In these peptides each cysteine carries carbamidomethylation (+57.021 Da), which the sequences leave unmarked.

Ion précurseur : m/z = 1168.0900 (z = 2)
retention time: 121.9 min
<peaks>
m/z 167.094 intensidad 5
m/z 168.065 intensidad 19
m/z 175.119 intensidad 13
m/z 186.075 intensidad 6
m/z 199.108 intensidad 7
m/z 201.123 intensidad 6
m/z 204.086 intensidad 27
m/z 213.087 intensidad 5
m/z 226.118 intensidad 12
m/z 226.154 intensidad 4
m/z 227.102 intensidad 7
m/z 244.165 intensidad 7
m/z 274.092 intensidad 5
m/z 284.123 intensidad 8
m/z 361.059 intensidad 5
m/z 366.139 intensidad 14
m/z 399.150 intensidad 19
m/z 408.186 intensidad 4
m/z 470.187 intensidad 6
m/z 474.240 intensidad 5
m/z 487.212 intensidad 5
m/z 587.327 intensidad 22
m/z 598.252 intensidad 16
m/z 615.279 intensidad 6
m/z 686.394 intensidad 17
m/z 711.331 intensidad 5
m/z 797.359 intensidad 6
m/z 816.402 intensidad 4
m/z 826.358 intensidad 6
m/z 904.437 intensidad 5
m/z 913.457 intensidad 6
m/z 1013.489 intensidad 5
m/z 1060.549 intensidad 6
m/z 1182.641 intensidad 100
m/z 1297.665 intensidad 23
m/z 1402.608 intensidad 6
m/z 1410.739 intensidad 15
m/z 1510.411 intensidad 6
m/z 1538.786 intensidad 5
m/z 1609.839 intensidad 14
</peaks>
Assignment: VLDPEGDAQIDPNWVVLNQGR
Reliability: 90%
Molecular formula: C102H159N29O34 | Matched intensity: 59% | Bonds covered: 9 of 20
Assigned peaks:
175.119: y1
474.240: y4
587.327: y5
686.394: y6
1182.641: y10
1297.665: y11
1410.739: y12
1538.786: y13
1609.839: y14
797.359: b8
199.108: int PE-CO
213.087: int DP
227.102: int PE
284.123: int PEG
399.150: int DPEG
470.187: int PEGDA

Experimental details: The origin of the sample is Homo sapiens. The sample: material: lymph node metastasis tissue; clinical group: metastatic melanoma; extract: unfractionated tryptic digest of tissue lysate; method: nano-LC C18, Q Exactive top10 DDA. These are HCD spectra.